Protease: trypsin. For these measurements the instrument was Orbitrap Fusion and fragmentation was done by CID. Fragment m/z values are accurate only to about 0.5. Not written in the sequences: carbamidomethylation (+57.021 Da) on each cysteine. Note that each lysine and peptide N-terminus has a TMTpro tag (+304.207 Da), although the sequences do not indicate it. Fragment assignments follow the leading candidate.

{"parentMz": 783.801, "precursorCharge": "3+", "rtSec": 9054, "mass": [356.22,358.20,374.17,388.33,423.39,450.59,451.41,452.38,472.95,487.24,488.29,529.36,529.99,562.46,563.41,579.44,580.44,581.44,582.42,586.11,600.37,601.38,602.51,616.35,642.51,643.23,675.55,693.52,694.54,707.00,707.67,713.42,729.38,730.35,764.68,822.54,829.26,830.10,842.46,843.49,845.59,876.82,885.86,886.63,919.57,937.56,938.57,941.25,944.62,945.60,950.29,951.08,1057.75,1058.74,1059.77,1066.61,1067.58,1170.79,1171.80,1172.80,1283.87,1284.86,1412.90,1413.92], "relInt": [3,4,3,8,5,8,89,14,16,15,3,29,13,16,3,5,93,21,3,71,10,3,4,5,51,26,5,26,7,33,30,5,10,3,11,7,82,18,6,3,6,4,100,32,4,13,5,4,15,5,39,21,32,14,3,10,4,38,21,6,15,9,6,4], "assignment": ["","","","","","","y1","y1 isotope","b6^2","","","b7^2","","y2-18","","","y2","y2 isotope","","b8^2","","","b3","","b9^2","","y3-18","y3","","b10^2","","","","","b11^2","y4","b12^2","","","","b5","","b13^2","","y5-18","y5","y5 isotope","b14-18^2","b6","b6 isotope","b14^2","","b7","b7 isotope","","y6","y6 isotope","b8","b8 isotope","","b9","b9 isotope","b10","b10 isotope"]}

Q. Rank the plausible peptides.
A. ALLNEVIILEDELEK (99%)

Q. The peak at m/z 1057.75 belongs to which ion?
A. The peak at m/z 1057.75 comes from b7, that is, the first 7 residues (ALLNEVI), charge 1+.

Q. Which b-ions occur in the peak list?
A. b3, b5, b6, b7, b8, b9, b10, b11, b12, b13 and b14.